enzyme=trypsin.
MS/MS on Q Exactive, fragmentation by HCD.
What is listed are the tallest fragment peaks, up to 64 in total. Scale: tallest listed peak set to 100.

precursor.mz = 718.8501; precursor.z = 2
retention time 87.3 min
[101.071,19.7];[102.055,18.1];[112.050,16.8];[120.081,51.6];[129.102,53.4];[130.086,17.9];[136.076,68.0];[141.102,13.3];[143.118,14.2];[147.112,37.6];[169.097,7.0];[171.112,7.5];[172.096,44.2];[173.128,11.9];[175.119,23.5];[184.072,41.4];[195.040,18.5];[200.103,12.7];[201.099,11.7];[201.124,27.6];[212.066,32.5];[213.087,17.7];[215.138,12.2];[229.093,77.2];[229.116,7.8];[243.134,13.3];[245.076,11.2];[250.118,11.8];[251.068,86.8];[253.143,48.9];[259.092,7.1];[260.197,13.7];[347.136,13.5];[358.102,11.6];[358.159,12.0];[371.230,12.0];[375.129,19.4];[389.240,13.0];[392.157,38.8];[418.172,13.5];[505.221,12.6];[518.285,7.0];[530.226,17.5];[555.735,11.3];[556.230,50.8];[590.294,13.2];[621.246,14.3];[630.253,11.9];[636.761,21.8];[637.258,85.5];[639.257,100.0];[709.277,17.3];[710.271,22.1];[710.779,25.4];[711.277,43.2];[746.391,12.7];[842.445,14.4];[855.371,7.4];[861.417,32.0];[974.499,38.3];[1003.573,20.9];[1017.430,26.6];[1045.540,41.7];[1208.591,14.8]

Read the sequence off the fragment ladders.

Converting the precursor at m/z 718.8501 (2+) to neutral mass gives 1435.686 Da.

y series | from C-terminus | start H2O + H+ (19.018):
y1 147.112: +128.094 = K
y2 260.197: +113.085 = L/I
y3 389.240: +129.043 = E
y4 518.285: +129.045 = E
y6 746.391: +228.106 = a gap that fits D + L/I, or E + V, or M + P (order open)
y7 861.417: +115.026 = D
y8 974.499: +113.082 = L/I
y9 1045.540: +71.041 = A
y10 1208.591: +163.051 = Y
Subtracting the last y ion from MH+: 228.10 = a gap that fits D + L/I, or E + V, or M + P, or N + N (order open)

b ladder as read from the N-terminus, with a proton (1.007) as the base:
b2 229.093: +228.086 = a gap that fits M + P, or N + N (order open)
b3 392.157: +163.064 = Y

The steps fix [228.086]YALD[228.106]EELK, where a mass stands for residues that they leave open. L is written for L/I.

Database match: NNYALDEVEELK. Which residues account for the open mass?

The gap of 228.086 is NN, calculated 228.086.
The gap of 228.106 is EV, calculated 228.111.
The whole peptide comes to 1435.683 Da, against 1435.686 measured.

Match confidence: 99%
Fragment matches:
* 102.055 = imm E
* 129.102 = y_1-H2O
* 130.086 = y_1-NH3
* 136.076 = imm Y
* 147.112 = y_1
* 201.099 = a_2
* 212.066 = b_2-NH3
* 229.093 = b_2
* 260.197 = y_2
* 358.159 = int. LDE
* 371.230 = y_3-H2O
* 375.129 = b_3-NH3
* 389.240 = y_3
* 392.157 = b_3
* 518.285 = y_4
* 746.391 = y_6
* 861.417 = y_7
* 974.499 = y_8
* 1045.540 = y_9
* 1208.591 = y_10